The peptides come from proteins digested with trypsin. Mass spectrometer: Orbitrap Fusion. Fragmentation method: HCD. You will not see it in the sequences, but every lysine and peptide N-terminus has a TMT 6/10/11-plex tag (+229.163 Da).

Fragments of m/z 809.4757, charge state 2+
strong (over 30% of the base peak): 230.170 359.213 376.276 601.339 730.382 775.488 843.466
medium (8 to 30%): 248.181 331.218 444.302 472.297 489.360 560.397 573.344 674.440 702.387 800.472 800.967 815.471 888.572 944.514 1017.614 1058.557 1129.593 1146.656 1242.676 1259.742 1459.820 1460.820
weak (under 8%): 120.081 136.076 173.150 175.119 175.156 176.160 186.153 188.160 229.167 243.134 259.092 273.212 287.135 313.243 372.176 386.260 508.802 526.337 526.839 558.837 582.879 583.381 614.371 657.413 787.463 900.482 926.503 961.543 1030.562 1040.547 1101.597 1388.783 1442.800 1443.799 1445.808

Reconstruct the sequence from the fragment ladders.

Precursor (2+) at m/z 809.4757: neutral mass 1616.937 Da.

y ions read from the C-terminal end; the starting point is water plus a proton (19.018):
y1 376.276: +357.258 = K(+229.16)
y2 489.360: +113.084 = L/I
y3 560.397: +71.037 = A
y4 674.440: +114.043 = N
y5 775.488: +101.048 = T
y6 888.572: +113.084 = L/I
y7 1017.614: +129.042 = E
y8 1146.656: +129.042 = E
y9 1259.742: +113.086 = L/I
Subtracting the last y ion from MH+: 358.20 = E with the terminal +229.16

Starting from a proton (1.007), the b series reads from the N-terminus:
b1 359.213: +358.206 = E with the terminal +229.16
b2 472.297: +113.084 = L/I
b3 601.339: +129.042 = E
b4 730.382: +129.043 = E
b5 843.466: +113.084 = L/I
b6 944.514: +101.048 = T
b7 1058.557: +114.043 = N
b8 1129.593: +71.036 = A
b9 1242.676: +113.083 = L/I
From the last b ion up to MH+ less water: 357.26 = K(+229.16)

The peptide assignment is EIEEITNAIK, for which the calculated mass is 1616.939 Da. The mass differences alone cannot distinguish L from I.

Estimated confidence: very strong
Annotated peaks:
376.276	y1
489.360	y2
560.397	y3
674.440	y4
775.488	y5
888.572	y6
1017.614	y7
1146.656	y8
1259.742	y9
359.213	b1
472.297	b2
601.339	b3
730.382	b4
843.466	b5
944.514	b6
1058.557	b7
1129.593	b8
1242.676	b9
657.413	y4-NH3
926.503	b6-H2O
1040.547	b7-H2O
331.218	a1
444.302	a2
573.344	a3
702.387	a4
815.471	a5
1030.562	a7
1101.597	a8
800.472	precursor-H2O²⁺
800.967	precursor-NH3²⁺
243.134	IE internal
259.092	EE internal
287.135	TNA internal
372.176	IEE internal
230.170	whole tag